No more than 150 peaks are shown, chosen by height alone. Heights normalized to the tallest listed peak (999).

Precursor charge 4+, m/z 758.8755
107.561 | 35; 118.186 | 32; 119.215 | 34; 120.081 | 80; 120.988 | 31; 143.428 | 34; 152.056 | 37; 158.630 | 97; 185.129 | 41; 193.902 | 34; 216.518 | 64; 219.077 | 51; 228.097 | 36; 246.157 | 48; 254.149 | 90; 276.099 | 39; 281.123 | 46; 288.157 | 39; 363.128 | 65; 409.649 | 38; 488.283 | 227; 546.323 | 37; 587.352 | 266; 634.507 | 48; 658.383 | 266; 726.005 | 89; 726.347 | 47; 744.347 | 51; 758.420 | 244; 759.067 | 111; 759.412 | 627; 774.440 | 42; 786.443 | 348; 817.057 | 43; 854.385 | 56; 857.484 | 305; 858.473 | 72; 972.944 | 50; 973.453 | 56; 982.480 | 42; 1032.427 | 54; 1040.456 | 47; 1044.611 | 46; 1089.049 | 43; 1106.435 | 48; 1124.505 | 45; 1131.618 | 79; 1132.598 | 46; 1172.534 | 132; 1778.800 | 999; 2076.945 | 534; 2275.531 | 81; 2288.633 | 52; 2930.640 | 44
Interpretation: GRASYTM(ox)EFLKYDEAPSNVAQAVIEAR
Posterior probability: 0.90
Mods: oxidation on M7
Molecular formula: C132H206N36O44S
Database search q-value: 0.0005
Protein: Elongation factor G (fusA, P0A6N0)
Location: 676-702
Measured neutral mass: 3031.473 Da
Stretches of unproven order: G1-L10, K11-E14, P16-N18, I24-E25, A26-R27
Peak identities:
120.08 Imm-F
246.16 y2
488.28 y4
587.35 y5
658.38 y6
726.01 b19^3+
786.44 y7
854.39 b14^2+
857.48 y8
972.94 b17-H2O^2+
973.45 b17-H2O^2+ isotope
1172.53 b10
1778.80 b15
2076.95 b18

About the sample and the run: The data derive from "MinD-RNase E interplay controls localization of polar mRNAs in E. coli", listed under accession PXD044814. Material from Escherichia coli was analysed. Sample conditions: strain: chi1488 (minicell-producing); material: minicells (cell poles); extract: anti-GFP pull-down of MS2-GFP-bound RNA, on-bead tryptic digest. Digestion was done with trypsin. The instrument in this experiment was Q Exactive Plus. Peaks come from MaxQuant's processed lists, in which most multiply charged fragments are given as 1+.